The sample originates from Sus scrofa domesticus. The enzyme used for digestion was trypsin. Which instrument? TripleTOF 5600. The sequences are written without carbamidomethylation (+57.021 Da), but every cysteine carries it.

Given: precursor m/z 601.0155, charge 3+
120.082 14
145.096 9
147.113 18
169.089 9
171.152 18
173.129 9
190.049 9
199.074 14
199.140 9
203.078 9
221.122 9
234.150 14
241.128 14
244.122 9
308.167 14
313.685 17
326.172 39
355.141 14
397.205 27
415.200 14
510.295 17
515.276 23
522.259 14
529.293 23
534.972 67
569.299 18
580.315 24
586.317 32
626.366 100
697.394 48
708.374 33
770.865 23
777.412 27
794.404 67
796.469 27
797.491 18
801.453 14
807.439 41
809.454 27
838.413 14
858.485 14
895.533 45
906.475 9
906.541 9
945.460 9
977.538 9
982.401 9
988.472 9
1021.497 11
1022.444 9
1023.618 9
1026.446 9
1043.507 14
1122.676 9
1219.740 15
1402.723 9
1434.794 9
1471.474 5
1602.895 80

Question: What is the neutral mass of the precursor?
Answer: 1800.025 Da; that is (m/z − 1.00728) times 3.

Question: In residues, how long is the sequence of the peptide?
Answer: The peptide is 17 residues long.

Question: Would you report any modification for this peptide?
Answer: No, none to report.

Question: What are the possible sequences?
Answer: VVPANTPVQVVAPPERK (confident)

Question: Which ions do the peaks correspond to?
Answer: y1 = 147.113 | a2 = 171.152 | b2 = 199.140 | y5 2+ = 313.685 | y15 3+ = 534.972 | y5 = 626.366 | y6 = 697.394 | y7 = 796.469 | y8 = 895.533 | y10 = 1122.676 | y11 = 1219.740 | y13 = 1434.794 | y15 = 1602.895